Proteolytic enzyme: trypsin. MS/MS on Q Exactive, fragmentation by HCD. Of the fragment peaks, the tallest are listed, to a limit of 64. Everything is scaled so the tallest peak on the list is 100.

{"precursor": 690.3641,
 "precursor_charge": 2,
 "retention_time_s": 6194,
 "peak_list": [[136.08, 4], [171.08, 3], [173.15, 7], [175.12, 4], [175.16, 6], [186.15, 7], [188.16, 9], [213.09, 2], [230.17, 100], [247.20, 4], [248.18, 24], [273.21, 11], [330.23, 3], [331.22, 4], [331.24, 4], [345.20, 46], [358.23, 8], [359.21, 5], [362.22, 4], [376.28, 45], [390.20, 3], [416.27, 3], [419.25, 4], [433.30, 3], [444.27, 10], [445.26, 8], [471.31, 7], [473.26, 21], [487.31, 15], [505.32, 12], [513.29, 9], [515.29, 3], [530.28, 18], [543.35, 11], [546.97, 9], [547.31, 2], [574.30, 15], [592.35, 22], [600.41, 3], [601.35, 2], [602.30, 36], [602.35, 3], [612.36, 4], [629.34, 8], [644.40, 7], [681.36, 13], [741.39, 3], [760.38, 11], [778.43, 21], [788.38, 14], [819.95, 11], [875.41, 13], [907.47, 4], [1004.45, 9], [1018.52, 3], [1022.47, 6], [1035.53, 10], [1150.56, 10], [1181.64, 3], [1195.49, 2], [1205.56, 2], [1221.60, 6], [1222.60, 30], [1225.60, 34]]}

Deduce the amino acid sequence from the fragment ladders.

The precursor, m/z 690.3641 with charge state 2+, has neutral mass 1378.714 Da.

Reading the y ions from the C-terminus, with water plus a proton (19.018) as the start:
y1 376.28: +357.26 = K(+229.16)
y2 505.32: +129.04 = E
y3 592.35: +87.03 = S
y4 778.43: +186.08 = W
y5 907.47: +129.04 = E
y6 1035.53: +128.06 = Q
From: last y ion; to: whole peptide (MH+); difference: 344.19 = D with the terminal +229.16

Reading from the N-terminal end, the b series starts at a proton (1.007):
b1 345.20: +344.19 = D with the terminal +229.16
b2 473.26: +128.06 = Q
b3 602.30: +129.04 = E
b4 788.38: +186.08 = W
b5 875.41: +87.03 = S
b6 1004.45: +129.04 = E
The gap from the last b ion to the whole peptide (MH+, less water) is 357.26, which corresponds to K(+229.16)

Assigned peptide [TMT6plex]-DQEWSEK[TMT6plex], theoretical mass 1378.713 Da.

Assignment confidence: 0.99
What each peak is:
ion	m/z
y1	376.28
y2	505.32
y3	592.35
y4	778.43
y5	907.47
y6	1035.53
b1	345.20
b2	473.26
b3	602.30
b4	788.38
b5	875.41
b6	1004.45
y2-H2O	487.31
a2	445.26
a3	574.30
a4	760.38
p-H2O(2+)	681.36
whole tag	230.17